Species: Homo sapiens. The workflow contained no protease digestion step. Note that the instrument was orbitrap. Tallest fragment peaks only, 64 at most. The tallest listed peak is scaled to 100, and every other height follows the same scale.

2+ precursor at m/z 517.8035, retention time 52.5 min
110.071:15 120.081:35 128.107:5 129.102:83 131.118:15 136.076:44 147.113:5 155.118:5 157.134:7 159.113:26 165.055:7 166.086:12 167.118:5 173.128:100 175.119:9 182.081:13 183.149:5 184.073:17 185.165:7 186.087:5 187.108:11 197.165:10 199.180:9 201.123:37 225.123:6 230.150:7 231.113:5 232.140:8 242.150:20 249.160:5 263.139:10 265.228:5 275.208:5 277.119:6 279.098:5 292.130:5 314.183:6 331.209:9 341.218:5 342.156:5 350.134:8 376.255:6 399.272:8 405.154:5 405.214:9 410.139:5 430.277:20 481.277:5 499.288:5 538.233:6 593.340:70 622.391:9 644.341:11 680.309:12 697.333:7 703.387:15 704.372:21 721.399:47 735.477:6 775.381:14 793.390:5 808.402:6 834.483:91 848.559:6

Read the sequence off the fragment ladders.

The precursor at m/z 517.8035 with charge 2+ has a neutral mass of 1033.592 Da.

y series, read from the C-terminus, beginning at water plus a proton (19.018):
y1 175.119: +156.101 = R
y2 232.140: +57.021 = G
y3 331.209: +99.069 = V
y4 430.277: +99.068 = V
y5 593.340: +163.063 = Y
y6 721.399: +128.059 = Q
y7 834.483: +113.084 = L/I
Remaining mass between the last y ion and MH+: 200.12 = a gap that may be L/I + S, or T + V (this step gives no order)

Result: {200.12}LQYVVGR, incomplete where a mass is shown. L = Leu or Ile.

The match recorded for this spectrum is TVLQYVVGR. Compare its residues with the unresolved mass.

Gap 200.12 -> TV (200.116)
Calculated mass 1033.592 Da; observed 1033.592 Da.

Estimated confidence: high
Marked peaks: 136.076 immonium Y, 173.128 a2, 175.119 y1, 201.123 b2, 232.140 y2, 242.150 internal LQ, 263.139 internal YV, 292.130 internal QY, 314.183 y3-NH3, 331.209 y3, 341.218 internal VLQ, 405.214 internal LQY, 430.277 y4, 593.340 y5, 704.372 y6-NH3, 721.399 y6, 834.483 y7
Likely co-fragmented peptide: SVLLFVTKK (2+, m/z 517.83): 147.113 y1, 187.108 b2, 275.208 y2, 376.255 y3, 622.391 y5, 735.477 y6, 848.559 y7